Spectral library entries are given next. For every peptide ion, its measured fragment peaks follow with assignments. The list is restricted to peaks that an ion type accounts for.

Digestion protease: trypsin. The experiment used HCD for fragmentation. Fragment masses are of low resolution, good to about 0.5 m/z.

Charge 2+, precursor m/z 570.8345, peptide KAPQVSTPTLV
118.14 53 y1
183.19 24 b2-NH3
231.21 85 y2
297.25 29 b3
408.29 28 b4-NH3
425.29 35 b4
429.33 49 y4
524.40 67 b5
525.34 18 b5 isotope
593.41 22 b6-H2O
611.46 25 b6
694.49 41 b7-H2O
712.55 100 b7
713.48 37 b7 isotope
910.69 84 b9
911.65 54 b9 isotope
Confidence: 0.99

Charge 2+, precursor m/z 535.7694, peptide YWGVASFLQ
120.08 33 imm(F)
147.11 100 y1
159.13 14 imm(W)
243.18 5 y2-NH3
260.17 23 y2
322.26 12 a2
350.24 14 b2
407.20 19 b3 or y3
506.35 5 b4
Confidence: 0.95